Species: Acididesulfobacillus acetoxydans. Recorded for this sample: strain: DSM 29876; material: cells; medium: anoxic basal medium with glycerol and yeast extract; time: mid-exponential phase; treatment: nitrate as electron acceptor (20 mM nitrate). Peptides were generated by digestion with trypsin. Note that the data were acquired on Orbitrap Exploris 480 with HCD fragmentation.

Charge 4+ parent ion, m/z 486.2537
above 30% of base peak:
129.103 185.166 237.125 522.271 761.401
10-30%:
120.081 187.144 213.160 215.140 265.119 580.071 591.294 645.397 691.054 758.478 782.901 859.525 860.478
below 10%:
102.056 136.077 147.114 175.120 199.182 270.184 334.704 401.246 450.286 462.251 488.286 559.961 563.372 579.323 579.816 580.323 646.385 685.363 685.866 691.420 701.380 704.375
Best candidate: TYIPNRDDFEQLKFR (90%)
PTMs: none | Intensity explained: 28% | Backbone bonds with an ion: 5 of 14 | Source protein: TIGR02688 protein (DEACI_0025, A0A8S0X1F5) | Residues: 60-74 | Protein's organism: Acididesulfobacillus acetoxydans | Neutral mass: 1940.986 Da
Ion assignments: a2 at 237.13, y12(3+) at 522.27, y12(2+) at 782.90, b2 at 265.12, imm. F at 120.08, imm. Y at 136.08, y4 at 563.37, y13(3+) at 559.96, y3 at 450.29, y1 at 175.12, imm. E at 102.06